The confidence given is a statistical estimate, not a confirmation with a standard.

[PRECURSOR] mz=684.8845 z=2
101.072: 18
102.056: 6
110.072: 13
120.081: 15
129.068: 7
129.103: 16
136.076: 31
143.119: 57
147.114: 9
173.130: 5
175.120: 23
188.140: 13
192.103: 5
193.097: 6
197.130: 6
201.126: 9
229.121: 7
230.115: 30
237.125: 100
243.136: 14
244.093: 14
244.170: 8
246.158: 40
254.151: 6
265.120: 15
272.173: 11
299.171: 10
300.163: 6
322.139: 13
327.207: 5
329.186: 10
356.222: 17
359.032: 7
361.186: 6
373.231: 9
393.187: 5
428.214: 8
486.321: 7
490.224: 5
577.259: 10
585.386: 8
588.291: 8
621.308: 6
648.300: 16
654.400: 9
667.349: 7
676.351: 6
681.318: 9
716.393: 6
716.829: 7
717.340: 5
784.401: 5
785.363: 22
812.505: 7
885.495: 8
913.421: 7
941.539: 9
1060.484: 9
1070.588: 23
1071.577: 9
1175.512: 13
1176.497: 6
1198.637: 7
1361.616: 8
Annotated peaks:
y1	175.120
y2	272.173
y7	812.505
y8	941.539
y9	1070.588
y10	1198.637
b2	299.171
b3	428.214
a1	143.119
parent-NH3 2+	676.351
Q immonium	101.072
E immonium	102.056
Proposed peptides:
#1 [Carbamidomethyl]-LQEENLVITPR (prob. 0.75)
#2 none of these (prob. 0.25)
Observed mass: 1367.754 Da

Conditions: Species of origin: Homo sapiens. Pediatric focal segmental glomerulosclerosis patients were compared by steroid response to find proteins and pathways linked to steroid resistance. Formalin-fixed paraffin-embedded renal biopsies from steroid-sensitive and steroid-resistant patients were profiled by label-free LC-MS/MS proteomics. Proteins were proteolysed with trypsin. Instrument: Q Exactive HF (fragmentation by HCD).